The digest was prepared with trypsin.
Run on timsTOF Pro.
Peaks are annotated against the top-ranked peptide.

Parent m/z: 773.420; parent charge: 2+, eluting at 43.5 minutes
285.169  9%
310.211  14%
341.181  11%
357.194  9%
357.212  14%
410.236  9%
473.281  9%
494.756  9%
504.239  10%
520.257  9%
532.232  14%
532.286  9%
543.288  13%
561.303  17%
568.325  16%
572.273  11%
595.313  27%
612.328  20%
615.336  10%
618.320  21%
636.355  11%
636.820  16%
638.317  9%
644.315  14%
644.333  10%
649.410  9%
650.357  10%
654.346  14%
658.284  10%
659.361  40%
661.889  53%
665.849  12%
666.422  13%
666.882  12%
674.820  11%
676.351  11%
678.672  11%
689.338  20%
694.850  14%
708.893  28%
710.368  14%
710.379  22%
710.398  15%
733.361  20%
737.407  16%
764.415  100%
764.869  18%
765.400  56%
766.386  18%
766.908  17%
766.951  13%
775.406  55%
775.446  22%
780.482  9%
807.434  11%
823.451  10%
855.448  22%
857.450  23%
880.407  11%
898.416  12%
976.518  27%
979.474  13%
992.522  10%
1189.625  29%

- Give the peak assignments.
  * 618.320 = y5
* 733.361 = y6 +D
* 880.407 = y7 +F
* 979.474 = y8 +V
* 1189.625 = y10 +PL
* 595.313 = y10(2+)
* 659.361 = y11(2+) +K
* 708.893 = y12(2+) +V
* 357.212 = b3 +EVK
* 666.422 = b6 +PLV
* 650.357 = y11-H2O(2+)
* 764.415 = parent-H2O(2+)
* 310.211 = int PLV

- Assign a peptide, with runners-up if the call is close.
  EVKPLVFDLENSR (confidence 0.99)

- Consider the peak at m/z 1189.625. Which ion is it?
  m/z 1189.625 is assigned as y10, that is, the last 10 residues (PLVFDLENSR), charge 1+.

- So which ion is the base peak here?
  m/z: 764.415 | Ion: parent-H2O(2+) | Description: the whole peptide after loss of water

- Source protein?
  Tricorn protease homolog (RVH45_21725, A0AAE4LXT0), residues 598 to 610; the same sequence is also encoded elsewhere (other genes: 4).

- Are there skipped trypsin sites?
  Count: 0.